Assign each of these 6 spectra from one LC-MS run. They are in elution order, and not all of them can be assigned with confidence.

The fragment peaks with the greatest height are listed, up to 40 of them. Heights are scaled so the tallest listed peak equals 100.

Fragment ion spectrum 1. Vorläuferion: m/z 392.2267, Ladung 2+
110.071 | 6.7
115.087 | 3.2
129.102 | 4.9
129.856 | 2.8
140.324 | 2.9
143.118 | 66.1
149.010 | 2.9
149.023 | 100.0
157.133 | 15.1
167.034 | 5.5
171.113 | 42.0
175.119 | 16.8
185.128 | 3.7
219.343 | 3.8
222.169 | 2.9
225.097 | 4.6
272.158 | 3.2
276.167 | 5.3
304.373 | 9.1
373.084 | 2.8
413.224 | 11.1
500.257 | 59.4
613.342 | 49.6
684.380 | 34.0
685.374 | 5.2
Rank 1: VALSHTR
Assignment confidence: confident
Close rivals: none
PTMs: none | Formula: C33H58N12O10 | Monoisotopic mass: 782.4399 Da | Error: -1.3 ppm | Precursor neutral mass: 782.439 Da
Peak identities: [(175.119, "y1"), (276.167, "y2"), (413.224, "y3"), (500.257, "y4"), (613.342, "y5"), (684.380, "y6"), (171.113, "b2"), (143.118, "a2"), (157.133, "AL-CO internal"), (185.128, "AL internal"), (225.097, "SH internal"), (272.158, "ALS internal"), (110.071, "H immonium")]

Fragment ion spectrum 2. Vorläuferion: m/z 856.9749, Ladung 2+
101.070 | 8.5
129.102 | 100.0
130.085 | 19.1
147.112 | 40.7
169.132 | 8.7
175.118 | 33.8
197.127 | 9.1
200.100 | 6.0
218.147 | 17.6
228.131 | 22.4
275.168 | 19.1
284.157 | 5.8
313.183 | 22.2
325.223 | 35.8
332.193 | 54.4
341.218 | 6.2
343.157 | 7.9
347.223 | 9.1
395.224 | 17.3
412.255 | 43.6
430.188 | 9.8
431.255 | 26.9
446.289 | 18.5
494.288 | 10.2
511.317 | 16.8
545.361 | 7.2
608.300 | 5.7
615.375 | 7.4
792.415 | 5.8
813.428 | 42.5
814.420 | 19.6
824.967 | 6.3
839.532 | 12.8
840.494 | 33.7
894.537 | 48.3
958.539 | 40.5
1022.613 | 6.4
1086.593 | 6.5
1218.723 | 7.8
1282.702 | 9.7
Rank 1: GAVDNPVKPM[+15.9949]AAIVGGAK via the M+2 peak
Assignment confidence: leaning
Close rivals: none
Precursor neutral mass: 1711.935 Da (M+2 peak)
Peak identities: [(147.112, "y1"), (218.147, "y2"), (275.168, "y3"), (332.193, "y4"), (431.255, "y5"), (615.375, "y7"), (228.131, "b3"), (343.157, "b4"), (129.102, "y1-H2O"), (130.085, "y1-NH3"), (101.070, "a2")]

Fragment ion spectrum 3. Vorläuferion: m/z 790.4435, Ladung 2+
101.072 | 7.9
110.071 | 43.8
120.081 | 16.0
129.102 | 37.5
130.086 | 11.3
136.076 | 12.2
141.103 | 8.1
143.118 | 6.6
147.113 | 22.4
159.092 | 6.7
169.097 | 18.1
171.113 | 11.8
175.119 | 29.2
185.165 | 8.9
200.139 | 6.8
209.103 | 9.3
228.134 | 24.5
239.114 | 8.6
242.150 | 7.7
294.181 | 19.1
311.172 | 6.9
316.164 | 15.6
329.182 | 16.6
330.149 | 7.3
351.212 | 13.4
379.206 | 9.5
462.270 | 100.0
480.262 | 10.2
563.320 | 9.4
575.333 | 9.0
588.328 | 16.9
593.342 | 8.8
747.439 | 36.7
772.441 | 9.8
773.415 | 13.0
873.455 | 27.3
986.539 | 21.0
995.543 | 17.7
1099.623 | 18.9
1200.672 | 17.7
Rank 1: VAAHTLIGLDYLHR via the M+1 peak
Assignment confidence: confident
Close rivals: none
PTMs: none | Formula: C72H115N21O19 | Monoisotopic mass: 1577.8678 Da | Precursor neutral mass: 1578.872 Da (M+1 peak)
Peak identities: [(175.119, "y1"), (588.328, "y4"), (873.455, "y7"), (986.539, "y8"), (1099.623, "y9"), (1200.672, "y10"), (171.113, "b2"), (242.150, "b3"), (379.206, "b4"), (480.262, "b5"), (593.342, "b6"), (575.333, "b6-H2O"), (143.118, "a2"), (351.212, "a4"), (110.071, "H immonium"), (136.076, "Y immonium")]

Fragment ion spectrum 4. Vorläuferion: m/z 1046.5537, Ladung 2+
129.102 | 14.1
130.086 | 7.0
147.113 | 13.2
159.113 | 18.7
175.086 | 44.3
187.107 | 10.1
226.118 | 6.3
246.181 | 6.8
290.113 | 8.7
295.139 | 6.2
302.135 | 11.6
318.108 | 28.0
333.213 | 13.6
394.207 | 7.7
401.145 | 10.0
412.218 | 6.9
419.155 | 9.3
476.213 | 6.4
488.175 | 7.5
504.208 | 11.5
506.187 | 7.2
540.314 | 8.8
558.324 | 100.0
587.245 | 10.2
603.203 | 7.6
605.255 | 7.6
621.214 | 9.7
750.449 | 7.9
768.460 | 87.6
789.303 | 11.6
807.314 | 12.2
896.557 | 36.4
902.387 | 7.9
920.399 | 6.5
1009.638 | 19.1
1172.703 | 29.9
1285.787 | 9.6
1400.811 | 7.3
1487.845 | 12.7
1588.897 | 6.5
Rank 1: SVDW[+31.9898]TSDIFIKPLPGVSAK
Assignment confidence: doubtful
Close rivals: none
Precursor neutral mass: 2091.093 Da
Peak identities: [(147.113, "y1"), (558.324, "y6"), (768.460, "y8"), (896.557, "y9"), (1009.638, "y10"), (187.107, "b2"), (302.135, "b3"), (129.102, "y1-H2O"), (130.086, "y1-NH3"), (540.314, "y6-H2O"), (750.449, "y8-H2O"), (159.113, "a2"), (412.218, "PGVSA internal")]

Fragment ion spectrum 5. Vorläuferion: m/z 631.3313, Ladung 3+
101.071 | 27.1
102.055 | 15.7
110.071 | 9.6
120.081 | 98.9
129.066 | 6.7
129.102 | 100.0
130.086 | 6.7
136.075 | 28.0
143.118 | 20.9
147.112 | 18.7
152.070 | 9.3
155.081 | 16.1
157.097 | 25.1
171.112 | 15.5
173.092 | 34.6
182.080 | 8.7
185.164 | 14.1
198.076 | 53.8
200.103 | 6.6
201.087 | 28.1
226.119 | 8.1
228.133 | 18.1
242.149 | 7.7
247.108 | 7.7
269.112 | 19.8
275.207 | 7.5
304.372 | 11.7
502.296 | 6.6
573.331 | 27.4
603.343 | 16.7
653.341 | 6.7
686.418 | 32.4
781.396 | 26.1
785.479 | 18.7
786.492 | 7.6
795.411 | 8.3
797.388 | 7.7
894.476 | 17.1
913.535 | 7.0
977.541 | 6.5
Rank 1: AETSSLQN[+0.9840]FQVLAQNLK
Assignment confidence: tentative
Close rivals: AETSSLQ[+0.9840]NFQVLAQNLK (doubtful); AETSSLQNFQVLAQNLK via the M+1 peak (doubtful)
The 1 Da shift has two readings: isotope or deamidation.
Precursor neutral mass: 1890.972 Da
Peak identities (first sequence): [(147.112, "y1"), (502.296, "y4"), (573.331, "y5"), (686.418, "y6"), (785.479, "y7"), (913.535, "y8"), (201.087, "b2"), (129.102, "y1-H2O"), (130.086, "y1-NH3"), (173.092, "a2"), (101.071, "Q immonium"), (102.055, "E immonium"), (120.081, "F immonium")]

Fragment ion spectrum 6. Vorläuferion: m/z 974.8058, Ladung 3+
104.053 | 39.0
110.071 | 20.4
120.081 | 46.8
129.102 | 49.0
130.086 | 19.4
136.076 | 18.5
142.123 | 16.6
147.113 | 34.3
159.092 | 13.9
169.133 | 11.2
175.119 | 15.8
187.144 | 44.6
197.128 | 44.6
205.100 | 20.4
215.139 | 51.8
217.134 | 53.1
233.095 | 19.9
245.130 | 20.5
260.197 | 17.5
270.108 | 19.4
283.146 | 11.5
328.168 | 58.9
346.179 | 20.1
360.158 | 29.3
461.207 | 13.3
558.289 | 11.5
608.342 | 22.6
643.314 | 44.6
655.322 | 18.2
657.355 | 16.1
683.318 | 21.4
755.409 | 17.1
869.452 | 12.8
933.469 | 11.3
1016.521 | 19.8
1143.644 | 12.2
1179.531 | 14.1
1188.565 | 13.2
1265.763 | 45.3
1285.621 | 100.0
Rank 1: ITMLD[+14.0157]MFEGKDDKVPGDFNFGSGFLK
Assignment confidence: doubtful
Close rivals: ITMLDMFEGKD[+14.0157]DKVPGDFNFGSGFLK (doubtful); ITMLDMFEGKDD[+14.0157]KVPGDFNFGSGFLK (doubtful); ITMLDMFE[+14.0157]GKDDKVPGDFNFGSGFLK (doubtful)
The doubt is over which residue is modified.
Precursor neutral mass: 2921.396 Da
Peak identities (first sequence): [(147.113, "y1"), (260.197, "y2"), (608.342, "y6"), (755.409, "y7"), (869.452, "y8"), (1016.521, "y9"), (1188.565, "y11"), (1285.621, "y12"), (643.314, "y12²⁺"), (215.139, "b2"), (346.179, "b3"), (129.102, "y1-H2O"), (130.086, "y1-NH3"), (197.128, "b2-H2O"), (328.168, "b3-H2O"), (187.144, "a2"), (205.100, "TM-CO internal"), (233.095, "TM internal"), (245.130, "ML internal"), (270.108, "PGD internal"), (104.053, "M immonium"), (120.081, "F immonium")]

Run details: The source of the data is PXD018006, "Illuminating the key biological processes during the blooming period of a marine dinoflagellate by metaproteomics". Derived from Prorocentrum donghaiense. The sample: material: cells (field phytoplankton); setting: coastal sea, dinoflagellate bloom area; extract: tryptic peptides, high-pH reversed-phase fraction. Digestion: trypsin. How were the spectra acquired? On Q Exactive HF, using HCD.